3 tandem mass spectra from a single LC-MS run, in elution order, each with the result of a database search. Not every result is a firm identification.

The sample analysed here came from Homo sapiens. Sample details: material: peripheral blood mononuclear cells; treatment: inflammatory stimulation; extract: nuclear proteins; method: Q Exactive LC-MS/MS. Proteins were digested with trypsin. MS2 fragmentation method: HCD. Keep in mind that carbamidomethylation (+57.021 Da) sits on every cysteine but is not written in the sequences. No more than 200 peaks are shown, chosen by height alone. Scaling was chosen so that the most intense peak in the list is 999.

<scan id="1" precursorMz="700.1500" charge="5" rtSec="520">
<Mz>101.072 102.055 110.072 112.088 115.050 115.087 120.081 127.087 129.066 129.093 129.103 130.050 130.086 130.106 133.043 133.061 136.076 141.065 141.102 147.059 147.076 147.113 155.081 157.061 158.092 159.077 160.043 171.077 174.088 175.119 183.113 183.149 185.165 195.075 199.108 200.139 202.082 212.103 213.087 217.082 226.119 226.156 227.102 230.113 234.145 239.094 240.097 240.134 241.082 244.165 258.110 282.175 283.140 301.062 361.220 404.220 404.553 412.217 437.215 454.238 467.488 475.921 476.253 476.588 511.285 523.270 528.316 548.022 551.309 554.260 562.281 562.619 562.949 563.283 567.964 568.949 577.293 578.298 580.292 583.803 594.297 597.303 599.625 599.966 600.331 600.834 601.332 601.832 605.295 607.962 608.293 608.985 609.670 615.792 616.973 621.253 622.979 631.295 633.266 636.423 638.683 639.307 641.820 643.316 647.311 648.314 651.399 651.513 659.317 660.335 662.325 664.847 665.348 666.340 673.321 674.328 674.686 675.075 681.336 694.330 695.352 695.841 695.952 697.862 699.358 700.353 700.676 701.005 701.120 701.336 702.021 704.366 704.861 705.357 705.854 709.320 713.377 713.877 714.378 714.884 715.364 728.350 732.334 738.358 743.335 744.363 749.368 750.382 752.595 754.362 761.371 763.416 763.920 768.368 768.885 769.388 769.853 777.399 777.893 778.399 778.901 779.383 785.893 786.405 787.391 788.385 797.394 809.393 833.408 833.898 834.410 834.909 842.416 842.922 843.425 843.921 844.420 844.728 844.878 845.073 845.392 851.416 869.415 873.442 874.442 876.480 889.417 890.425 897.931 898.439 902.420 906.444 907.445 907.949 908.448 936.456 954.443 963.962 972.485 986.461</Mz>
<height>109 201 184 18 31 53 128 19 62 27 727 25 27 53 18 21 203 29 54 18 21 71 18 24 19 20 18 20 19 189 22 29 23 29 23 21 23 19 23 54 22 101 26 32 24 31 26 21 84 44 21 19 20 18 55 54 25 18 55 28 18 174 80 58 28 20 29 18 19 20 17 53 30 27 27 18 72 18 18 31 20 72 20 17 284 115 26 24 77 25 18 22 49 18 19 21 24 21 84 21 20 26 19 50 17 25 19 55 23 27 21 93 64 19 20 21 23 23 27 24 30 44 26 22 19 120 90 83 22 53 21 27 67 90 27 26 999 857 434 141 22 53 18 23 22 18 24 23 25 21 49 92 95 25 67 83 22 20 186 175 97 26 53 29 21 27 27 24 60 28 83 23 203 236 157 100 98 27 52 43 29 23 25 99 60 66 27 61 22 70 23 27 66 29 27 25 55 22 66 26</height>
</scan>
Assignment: KATQVGEKTPKDESAN(deam)QEEPEARVPAQSESVR - 40%; alternatively KATQVGEKTPKDESANQ(deam)EEPEARVPAQSESVR - 25%; alternatively KATQVGEKTPKDESANQEEPEARVPAQSESVR with an M+1 precursor - 15%; alternatively KATQ(deam)VGEKTPKDESANQEEPEARVPAQSESVR - 10%
From protein: Vasodilator-stimulated phosphoprotein (VASP, P50552)
Annotated peaks for the leading candidate:
y_1 175.119
y_3 361.220
y_5 577.293
y_6 705.357
y_8 873.442
y_11^2+ 600.331
y_12^2+ 664.847
y_13^2+ 713.377
y_13^3+ 475.921
y_14^2+ 777.893
y_15^2+ 842.416
y_16^2+ 906.444
y_17^2+ 963.962
b_2 200.139
b_5 528.316
b_14^2+ 750.382
b_15^2+ 785.893
b_16^3+ 562.619
b_17^2+ 907.445
b_17^3+ 605.295
b_18^3+ 648.314
y_1-17 158.092
y_13-18^2+ 704.366
y_13-17^2+ 704.861
y_14-18^2+ 768.885
y_14-17^2+ 769.388
y_15-18^2+ 833.408
y_15-17^2+ 833.898
y_16-17^2+ 897.931
b_2-17 183.113
b_4-17 412.217
b_5-17 511.285
b_13-18^2+ 697.862
b_15-17^2+ 777.399
b_16-18^2+ 834.410
b_17-18^2+ 898.439
internal SA-18 141.065
internal SA 159.077
internal TP 199.108
internal TQ-18 212.103
internal ES 217.082
internal PK 226.156
internal EP 227.102
internal TQ 230.113
internal QE-18 240.097
internal QE 258.110
internal PEAR 454.238
Imm-Q 101.072
Imm-E 102.055
Imm-R-17 112.088
y_13^3+ 13C 476.253
y_13^3+ 13C2 476.588
b_16^3+ 13C 562.949
b_16^3+ 13C2 563.283
y_5 13C 578.298
y_11^2+ 13C 600.834
y_11^2+ 13C2 601.332
y_11^2+ 13C3 601.832
y_12^2+ 13C 665.348
y_13^2+ 13C 713.877
y_13^2+ 13C2 714.378
y_13^2+ 13C3 714.884
y_14^2+ 13C 778.399
y_14^2+ 13C2 778.901
b_16-18^2+ 13C 834.909
y_15^2+ 13C 842.922
y_15^2+ 13C2 843.425
y_15^2+ 13C3 843.921
y_8 13C 874.442
b_17^2+ 13C 907.949
b_17^2+ 13C2 908.448

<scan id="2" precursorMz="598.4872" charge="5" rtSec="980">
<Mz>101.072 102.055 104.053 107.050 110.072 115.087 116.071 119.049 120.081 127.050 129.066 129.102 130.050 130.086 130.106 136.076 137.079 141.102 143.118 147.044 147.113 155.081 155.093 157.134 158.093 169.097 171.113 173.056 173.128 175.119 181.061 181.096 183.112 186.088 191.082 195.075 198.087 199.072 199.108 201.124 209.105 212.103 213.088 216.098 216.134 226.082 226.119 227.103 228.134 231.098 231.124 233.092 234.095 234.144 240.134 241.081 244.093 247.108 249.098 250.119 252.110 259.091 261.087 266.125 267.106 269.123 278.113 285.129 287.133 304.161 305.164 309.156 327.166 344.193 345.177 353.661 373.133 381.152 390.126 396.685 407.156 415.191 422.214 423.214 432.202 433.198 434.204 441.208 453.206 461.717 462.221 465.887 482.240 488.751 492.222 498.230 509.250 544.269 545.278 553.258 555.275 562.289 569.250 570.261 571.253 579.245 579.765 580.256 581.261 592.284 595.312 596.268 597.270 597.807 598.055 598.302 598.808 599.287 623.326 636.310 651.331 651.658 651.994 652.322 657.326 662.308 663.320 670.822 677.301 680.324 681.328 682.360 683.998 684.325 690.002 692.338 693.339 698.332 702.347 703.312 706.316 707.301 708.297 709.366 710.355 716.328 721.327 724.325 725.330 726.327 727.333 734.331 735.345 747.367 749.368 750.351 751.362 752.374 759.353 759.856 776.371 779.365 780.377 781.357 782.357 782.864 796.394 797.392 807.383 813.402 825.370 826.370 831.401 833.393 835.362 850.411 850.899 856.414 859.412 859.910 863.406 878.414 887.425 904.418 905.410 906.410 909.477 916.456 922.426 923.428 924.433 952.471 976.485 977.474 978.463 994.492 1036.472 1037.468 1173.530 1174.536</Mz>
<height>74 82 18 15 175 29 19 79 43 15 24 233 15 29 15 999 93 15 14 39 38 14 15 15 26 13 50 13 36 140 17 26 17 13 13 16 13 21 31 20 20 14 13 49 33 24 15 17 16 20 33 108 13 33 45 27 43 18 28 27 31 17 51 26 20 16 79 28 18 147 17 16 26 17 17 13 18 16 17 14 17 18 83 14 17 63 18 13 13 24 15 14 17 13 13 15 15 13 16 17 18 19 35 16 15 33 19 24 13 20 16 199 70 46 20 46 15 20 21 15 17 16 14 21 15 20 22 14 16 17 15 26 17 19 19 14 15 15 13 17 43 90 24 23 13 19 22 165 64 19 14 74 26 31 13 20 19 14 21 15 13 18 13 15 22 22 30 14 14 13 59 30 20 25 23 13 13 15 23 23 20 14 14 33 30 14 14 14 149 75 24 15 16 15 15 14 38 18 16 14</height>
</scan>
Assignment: YNEESQKHAALSLSKEHNPTQYEER - 99%
Formula: C127H194N38O46 | Error: -0.4 ppm | From protein: Integrin-linked kinase-associated serine/threonine phosphatase 2C (ILKAP, Q9H0C8) | Order not fixed by the main ion series: Y1-N2, E4-A10, S14-E16, Y22-E23
Annotated peaks:
y_1 175.119
y_2 304.161
y_4 596.268
y_5 724.325
y_6 825.370
y_7 922.426
y_7^2+ 461.717
y_8 1036.472
y_9 1173.530
y_12^2+ 759.353
y_13^3+ 544.269
y_14^2+ 859.412
b_2 278.113
b_3 407.156
b_10^2+ 579.765
b_11^2+ 636.310
y_1-17 158.093
y_2-17 287.133
y_3-18 415.191
y_4-17 579.245
y_5-18 706.316
y_5-17 707.301
y_5-18^2+ 353.661
y_7-18 904.418
y_7-17^2+ 453.206
y_12-18^2+ 750.351
y_13-17^2+ 807.383
y_14-18^2+ 850.411
y_14-17^2+ 850.899
b_2-17 261.087
b_3-17 390.126
b_10-17^2+ 571.253
b_12-18^2+ 670.822
a_2 250.119
internal PT-28 171.113
internal LS-28 173.128
internal PT-18 181.096
internal LS-18 183.112
internal SQ-18 198.087
internal PT 199.108
internal LS 201.124
internal HA 209.105
internal NP 212.103
internal SQ 216.098
internal SK 216.134
internal NE-18 226.082
internal EE-28 231.098
internal EE-18 241.081
internal NE 244.093
internal EH-18 249.098
internal HN 252.110
internal EE 259.091
internal EH 267.106
internal PTQ-18 309.156
internal PTQ 327.166
internal SQK 344.193
internal SKE 345.177
internal NEE 373.133
internal EHN 381.152
internal NPTQ 441.208
internal KEHN 509.250
Imm-Q 101.072
Imm-E 102.055
Imm-H 110.072
Imm-Y 136.076
Imm-Y 13C 137.079
y_2 13C 305.164
y_7^2+ 13C 462.221
y_4 13C 597.270
y_5-17 13C 708.297
y_5 13C 725.330
y_12^2+ 13C 759.856
y_6 13C 826.370
y_14^2+ 13C 859.910
y_7 13C 923.428
y_7 13C2 924.433
y_8 13C 1037.468
y_9 13C 1174.536

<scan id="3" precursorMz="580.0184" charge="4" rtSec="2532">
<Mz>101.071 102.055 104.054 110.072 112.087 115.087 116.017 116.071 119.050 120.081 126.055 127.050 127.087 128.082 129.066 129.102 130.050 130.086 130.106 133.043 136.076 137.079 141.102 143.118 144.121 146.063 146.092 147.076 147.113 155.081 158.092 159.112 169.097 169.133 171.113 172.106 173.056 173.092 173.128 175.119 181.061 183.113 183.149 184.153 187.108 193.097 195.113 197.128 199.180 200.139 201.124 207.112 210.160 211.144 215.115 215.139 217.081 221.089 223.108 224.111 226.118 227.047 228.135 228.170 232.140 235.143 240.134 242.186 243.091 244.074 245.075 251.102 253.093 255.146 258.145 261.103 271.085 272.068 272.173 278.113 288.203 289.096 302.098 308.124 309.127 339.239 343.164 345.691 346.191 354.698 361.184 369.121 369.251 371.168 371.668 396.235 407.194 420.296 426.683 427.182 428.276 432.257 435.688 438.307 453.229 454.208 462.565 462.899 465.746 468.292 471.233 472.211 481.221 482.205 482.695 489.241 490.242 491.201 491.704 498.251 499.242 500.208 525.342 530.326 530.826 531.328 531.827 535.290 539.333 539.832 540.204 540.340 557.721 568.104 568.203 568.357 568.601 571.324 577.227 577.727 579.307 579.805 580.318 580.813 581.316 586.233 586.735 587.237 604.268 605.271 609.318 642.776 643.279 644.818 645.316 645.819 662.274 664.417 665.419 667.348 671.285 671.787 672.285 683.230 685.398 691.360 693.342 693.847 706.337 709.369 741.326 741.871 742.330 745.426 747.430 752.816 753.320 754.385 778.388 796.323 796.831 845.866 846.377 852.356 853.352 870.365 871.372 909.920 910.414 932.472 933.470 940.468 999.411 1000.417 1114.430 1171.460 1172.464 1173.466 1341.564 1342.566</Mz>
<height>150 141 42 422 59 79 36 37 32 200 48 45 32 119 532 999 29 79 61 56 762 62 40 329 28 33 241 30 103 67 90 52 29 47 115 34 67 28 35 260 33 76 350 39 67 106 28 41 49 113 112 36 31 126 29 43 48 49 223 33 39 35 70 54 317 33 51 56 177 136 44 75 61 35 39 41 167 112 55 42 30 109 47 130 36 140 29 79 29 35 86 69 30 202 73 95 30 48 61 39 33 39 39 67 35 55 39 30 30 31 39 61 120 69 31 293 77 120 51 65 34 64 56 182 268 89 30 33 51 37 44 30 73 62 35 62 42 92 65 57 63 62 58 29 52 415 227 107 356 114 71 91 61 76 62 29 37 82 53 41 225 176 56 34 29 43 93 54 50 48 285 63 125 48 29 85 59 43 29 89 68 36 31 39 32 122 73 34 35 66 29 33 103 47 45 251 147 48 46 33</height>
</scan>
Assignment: QCPLKVSYGIGDEEHDQEGR - 99%
Formula: C96H149N29O36S | Error: +0.2 ppm | From protein: DNA repair nuclease/redox regulator APEX1 (APEX1, P27695) | Order not fixed by the main ion series: Q1-C2, P3-L4, V6-S7
Annotated peaks:
y_1 175.119
y_2 232.140
y_3 361.184
y_4 489.241
y_5 604.268
y_6 741.326
y_6^2+ 371.168
y_7 870.365
y_7^2+ 435.688
y_8 999.411
y_8^2+ 500.208
y_9 1114.430
y_9^2+ 557.721
y_10 1171.460
y_10^2+ 586.233
y_11^2+ 642.776
y_12 1341.564
y_12^2+ 671.285
y_13^2+ 752.816
y_15^2+ 845.866
y_16^2+ 909.920
b_2 289.096
y_1-17 158.092
y_2-17 215.115
y_4-18 471.233
y_4-17 472.211
y_7-18 852.356
y_7-18^2+ 426.683
y_8-18^2+ 491.201
y_10-18^2+ 577.227
y_12-18^2+ 662.274
b_2-18 271.085
b_2-17 272.068
b_3-17 369.121
b_4-18 481.221
b_4-17 482.205
b_5-18 609.318
b_6-17 709.369
b_6-18^2+ 354.698
a_1 101.071
a_2 261.103
internal GI-28 143.118
internal VS-28 159.112
internal VS-18 169.097
internal GI 171.113
internal GD 173.056
internal PL-28 183.149
internal VS 187.108
internal PL 211.144
internal DE-28 217.081
internal SY-28 223.108
internal GIG 228.135
internal KV 228.170
internal LK 242.186
internal DE 245.075
internal SY 251.102
internal HD 253.093
internal GDE 302.098
internal SYG 308.124
internal PLK 339.239
internal VSYG 407.194
internal PLKV 438.307
internal PLKVS 525.342
Imm-E 102.055
Imm-H 110.072
Imm-R-17 112.087
Imm-C(cam) 133.043
Imm-Y 136.076
Imm-Y 13C 137.079
internal GI-28 13C 144.121
internal PL-28 13C 184.153
internal SY-28 13C 224.111
internal SYG 13C 309.127
y_6^2+ 13C 371.668
y_7-18^2+ 13C 427.182
y_4 13C 490.242
y_8-18^2+ 13C 491.704
y_10-18^2+ 13C 577.727
y_10^2+ 13C 586.735
y_10^2+ 13C2 587.237
y_5 13C 605.271
y_11^2+ 13C 643.279
y_12^2+ 13C 671.787
y_12^2+ 13C2 672.285
y_6 13C 742.330
y_13^2+ 13C 753.320
y_7-18 13C 853.352
y_7 13C 871.372
y_16^2+ 13C 910.414
y_8 13C 1000.417
y_10 13C 1172.464
y_10 13C2 1173.466
y_12 13C 1342.566